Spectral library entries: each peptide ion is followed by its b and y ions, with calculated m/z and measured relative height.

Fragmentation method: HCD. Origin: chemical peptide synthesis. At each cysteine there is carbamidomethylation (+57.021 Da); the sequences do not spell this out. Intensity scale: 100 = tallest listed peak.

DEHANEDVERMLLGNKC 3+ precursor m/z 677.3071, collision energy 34
179.05 100 y1
245.08 2 b2
307.14 9 y2
382.14 25 b3
421.19 2 y3
453.17 9 b4
478.21 5 y4
567.22 4 b5
591.29 3 y5
598.25 10 b10++
610.32 4 y10++
663.77 11 b11++
667.83 1 y11++
696.26 2 b6
720.31 8 b12++
732.35 3 y12++
776.86 4 b13++
789.37 4 y13++
805.37 4 b14++
811.29 3 b7
824.89 8 y14++
862.39 3 b15++
893.42 2 y15++
926.44 1 b16++

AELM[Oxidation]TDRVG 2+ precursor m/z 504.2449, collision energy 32
201.09 81 b2
314.17 17 b3
331.21 15 y3
347.66 5 y6++
404.21 16 y7++
446.24 14 y4
547.28 100 y5
694.32 79 y6
807.40 47 y7
833.38 5 b7

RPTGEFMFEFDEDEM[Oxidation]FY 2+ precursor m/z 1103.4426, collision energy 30
182.08 25 y1
254.16 27 b2
329.15 100 y2
355.21 9 b3
476.18 46 y3
541.27 32 b5
679.30 17 b11++
688.34 25 b6
743.82 14 b12++
801.33 65 b13++
819.38 60 b7
865.85 66 b14++
939.37 45 b15++
966.45 69 b8
1095.49 100 b9
1242.56 70 b10
1357.59 43 b11
1486.63 45 b12
1601.66 31 b13
1730.70 27 b14
1877.74 17 b15

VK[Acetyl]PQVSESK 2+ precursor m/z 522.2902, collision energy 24
234.14 2 y2
270.18 58 b2
387.70 9 y7++
450.22 2 y4
472.76 7 y8++
549.29 1 y5
774.40 100 y7

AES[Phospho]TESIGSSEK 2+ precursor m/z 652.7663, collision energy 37
147.11 35 y1
201.09 25 b2
276.16 10 y2
363.19 26 y3
368.09 8 b3
450.22 21 y4
507.24 100 y5
620.33 40 y6
707.36 85 y7
836.40 32 y8
937.45 16 y9